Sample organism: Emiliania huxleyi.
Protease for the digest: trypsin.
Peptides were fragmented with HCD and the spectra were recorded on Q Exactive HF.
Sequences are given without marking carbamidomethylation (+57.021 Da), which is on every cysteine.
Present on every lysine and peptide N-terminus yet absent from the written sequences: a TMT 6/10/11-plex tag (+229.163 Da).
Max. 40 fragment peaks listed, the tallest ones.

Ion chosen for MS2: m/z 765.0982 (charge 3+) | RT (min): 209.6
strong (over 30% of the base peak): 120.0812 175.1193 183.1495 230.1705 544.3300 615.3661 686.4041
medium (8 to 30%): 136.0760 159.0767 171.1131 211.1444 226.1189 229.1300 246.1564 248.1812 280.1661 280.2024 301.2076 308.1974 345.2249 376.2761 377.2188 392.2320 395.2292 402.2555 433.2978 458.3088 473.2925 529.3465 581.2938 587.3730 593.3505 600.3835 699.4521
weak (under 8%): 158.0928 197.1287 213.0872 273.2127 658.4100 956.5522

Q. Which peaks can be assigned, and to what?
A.
175.12	y_1 +R
246.16	y_2 +A
345.22	y_3 +V
458.31	y_4 +L
529.35	y_5 +A
600.38	y_6 +A
699.45	y_7 +V
956.55	y_9 +QE
301.21	b_1 +A
402.26	b_2 +T
473.29	b_3 +A
544.33	b_4 +A
615.37	b_5 +A
686.40	b_6 +A
158.09	y_1-NH3
229.13	y_2-NH3
273.21	a_1
587.37	a_5
658.41	a_6
159.08	int. SA
171.11	int. VA
183.15	int. PL-CO
211.14	int. PL
308.20	int. PPL
395.23	int. PPLS
581.29	int. PPLSAD
230.17	intact tag

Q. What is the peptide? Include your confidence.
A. ATAAAAPPLSADAQEVAALVAR
Match confidence: confident, 99%